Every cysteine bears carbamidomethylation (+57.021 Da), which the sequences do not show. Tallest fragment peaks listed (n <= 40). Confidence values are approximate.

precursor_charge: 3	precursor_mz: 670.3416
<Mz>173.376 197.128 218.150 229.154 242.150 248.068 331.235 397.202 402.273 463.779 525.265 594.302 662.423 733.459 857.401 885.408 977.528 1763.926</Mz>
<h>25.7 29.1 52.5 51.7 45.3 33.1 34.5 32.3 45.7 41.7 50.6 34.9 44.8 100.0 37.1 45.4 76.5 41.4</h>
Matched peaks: [(218.150, "y2"), (242.150, "b2"), (248.068, "internal SC"), (331.235, "y3"), (402.273, "y4"), (525.265, "b5"), (662.423, "y6"), (733.459, "y7"), (885.408, "b8"), (977.528, "y9")]
Matches:
#1 QLPDALSCFDEAFLALAK (0.99)
Matched intensity: 64%
Bond coverage: 9 of 17
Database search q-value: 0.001
Precursor neutral mass: 2008.003 Da

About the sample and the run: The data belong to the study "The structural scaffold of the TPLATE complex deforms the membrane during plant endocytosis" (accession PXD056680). The sample under study is from Arabidopsis thaliana. The proteins were cleaved with trypsin.